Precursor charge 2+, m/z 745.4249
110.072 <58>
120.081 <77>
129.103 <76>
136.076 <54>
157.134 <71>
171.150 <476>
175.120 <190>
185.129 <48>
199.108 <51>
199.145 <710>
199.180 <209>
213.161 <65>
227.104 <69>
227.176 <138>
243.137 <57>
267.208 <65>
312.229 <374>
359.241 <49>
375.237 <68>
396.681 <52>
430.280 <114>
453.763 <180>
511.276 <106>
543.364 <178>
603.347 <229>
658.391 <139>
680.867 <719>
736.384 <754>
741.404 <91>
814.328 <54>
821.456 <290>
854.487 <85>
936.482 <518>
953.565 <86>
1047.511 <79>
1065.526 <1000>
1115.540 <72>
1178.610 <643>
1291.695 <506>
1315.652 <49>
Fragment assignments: [(175.120, "y1 +R"), (359.241, "y3 +LA"), (430.280, "y4 +A"), (543.364, "y5 +I"), (658.391, "y6 +D"), (821.456, "y7 +Y"), (936.482, "y8 +D"), (1065.526, "y9 +E"), (1178.610, "y10 +L"), (1291.695, "y11 +L"), (199.145, "b2 +VV"), (312.229, "b3 +L"), (1047.511, "y9-H2O"), (171.150, "a2"), (157.134, "internal IA-CO"), (185.129, "internal IA"), (199.180, "internal LL-CO"), (213.161, "internal VL"), (227.176, "internal LL"), (243.137, "internal LE"), (136.076, "imm. Y")]
Likeliest peptide: VVLLEDYDIALAR
How sure: 90%
PTMs: none; Chemical formula: C68H112N16O21; Monoisotopic mass: 1488.8188 Da; Error: +11.0 ppm; Intensity explained: 67%; Bond coverage: 10 of 12

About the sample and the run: The origin of the sample is Desulfofundulus sp. TPOSR. Conditions of this sample: strain: TPOSR (DSM 110707); genome: GCF_011393055.1; material: cells; treatment: lactate (20 mM) as electron donor; time: mid-exponential phase. Proteins were cut into peptides with trypsin. MS/MS on Orbitrap Exploris 480, fragmentation by HCD.